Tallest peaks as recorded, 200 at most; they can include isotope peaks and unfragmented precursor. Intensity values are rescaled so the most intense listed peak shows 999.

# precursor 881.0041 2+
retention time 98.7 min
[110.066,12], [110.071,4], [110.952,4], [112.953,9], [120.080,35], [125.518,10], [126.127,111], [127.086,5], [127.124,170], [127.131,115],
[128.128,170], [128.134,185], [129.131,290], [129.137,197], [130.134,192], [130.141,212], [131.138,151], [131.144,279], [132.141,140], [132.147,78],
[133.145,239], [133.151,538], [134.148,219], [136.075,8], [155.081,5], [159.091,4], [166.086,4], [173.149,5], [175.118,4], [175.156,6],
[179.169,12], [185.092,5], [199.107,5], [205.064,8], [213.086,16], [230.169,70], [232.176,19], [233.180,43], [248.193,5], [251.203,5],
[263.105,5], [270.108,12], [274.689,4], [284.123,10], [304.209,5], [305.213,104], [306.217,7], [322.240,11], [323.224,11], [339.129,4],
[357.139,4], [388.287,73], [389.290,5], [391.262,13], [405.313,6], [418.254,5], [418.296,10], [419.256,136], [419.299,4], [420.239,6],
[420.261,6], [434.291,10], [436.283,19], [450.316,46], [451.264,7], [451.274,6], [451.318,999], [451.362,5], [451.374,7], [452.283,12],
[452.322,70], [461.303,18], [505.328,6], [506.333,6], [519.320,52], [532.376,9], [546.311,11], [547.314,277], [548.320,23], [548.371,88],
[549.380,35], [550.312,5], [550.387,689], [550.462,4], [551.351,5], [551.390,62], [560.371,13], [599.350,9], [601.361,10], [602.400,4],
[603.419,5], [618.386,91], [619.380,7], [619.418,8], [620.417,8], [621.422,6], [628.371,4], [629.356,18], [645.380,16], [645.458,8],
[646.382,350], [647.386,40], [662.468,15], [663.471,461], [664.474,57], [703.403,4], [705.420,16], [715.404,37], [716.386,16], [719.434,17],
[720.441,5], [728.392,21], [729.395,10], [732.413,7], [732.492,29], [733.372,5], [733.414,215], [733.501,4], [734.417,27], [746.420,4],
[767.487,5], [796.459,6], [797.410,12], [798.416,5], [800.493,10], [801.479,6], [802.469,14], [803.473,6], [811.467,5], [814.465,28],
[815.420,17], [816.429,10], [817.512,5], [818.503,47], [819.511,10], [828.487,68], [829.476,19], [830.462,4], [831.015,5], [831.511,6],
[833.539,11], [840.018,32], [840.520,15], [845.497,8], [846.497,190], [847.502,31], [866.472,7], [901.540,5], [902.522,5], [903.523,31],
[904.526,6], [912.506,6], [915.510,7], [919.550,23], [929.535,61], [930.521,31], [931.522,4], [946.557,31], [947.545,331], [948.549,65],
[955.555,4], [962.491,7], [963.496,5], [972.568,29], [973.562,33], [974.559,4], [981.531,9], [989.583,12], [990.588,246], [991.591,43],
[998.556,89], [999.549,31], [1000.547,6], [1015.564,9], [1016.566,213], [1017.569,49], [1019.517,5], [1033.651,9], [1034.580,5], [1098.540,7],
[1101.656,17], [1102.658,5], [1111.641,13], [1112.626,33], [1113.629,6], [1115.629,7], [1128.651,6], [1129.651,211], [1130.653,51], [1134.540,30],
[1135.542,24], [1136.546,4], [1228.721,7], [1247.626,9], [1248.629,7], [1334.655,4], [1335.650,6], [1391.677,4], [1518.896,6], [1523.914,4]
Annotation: {"126.127": "tag reporter", "127.124": "tag reporter", "127.131": "tag reporter", "128.128": "tag reporter", "128.134": "tag reporter", "129.131": "tag reporter", "129.137": "tag reporter", "130.134": "tag reporter", "130.141": "tag reporter", "131.138": "tag reporter", "131.144": "tag reporter", "132.141": "tag reporter", "132.147": "tag reporter", "133.145": "tag reporter", "133.151": "tag reporter", "134.148": "tag reporter", "305.213": "whole tag", "306.217": "whole tag isotope", "391.262": "a1", "419.256": "b1", "420.261": "b1 isotope", "434.291": "y1-17", "451.318": "y1", "519.320": "a2", "532.376": "y2-18", "547.314": "b2", "548.320": "b2 isotope", "550.387": "y2", "551.390": "y2 isotope", "618.386": "a3", "628.371": "b3-18", "629.356": "b3-17", "645.458": "y3-18", "646.382": "b3", "647.386": "b3 isotope", "663.471": "y3", "664.474": "y3 isotope", "705.420": "a4", "715.404": "b4-18", "716.386": "b4-17", "733.414": "b4", "734.417": "b4 isotope", "796.459": "y4-18", "814.465": "y4", "818.503": "a5", "819.511": "a5 isotope", "828.487": "b5-18", "829.476": "b5-17", "846.497": "b5", "847.502": "b5 isotope", "915.510": "y5", "919.550": "a6", "929.535": "b6-18", "930.521": "b6-17", "931.522": "b6-17 isotope", "947.545": "b6", "948.549": "b6 isotope", "1098.540": "b7", "1115.629": "y7"}
Sequences that fit:
1. (+304.21)-NQVSLTC(+47.98)LVK(+304.21), 90%
Modifications: a TMTpro tag on the N-terminus, trioxidation on C7 and a TMTpro tag on K10 | Monoisotopic mass: 1759.9999 Da | Precursor mass error: -3.6 ppm | Share of listed intensity explained: 76% | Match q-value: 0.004 | Observed mass: 1759.994 Da

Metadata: Organism: Homo sapiens. The protease used was trypsin. MS/MS on Orbitrap Exploris 480, fragmentation by HCD.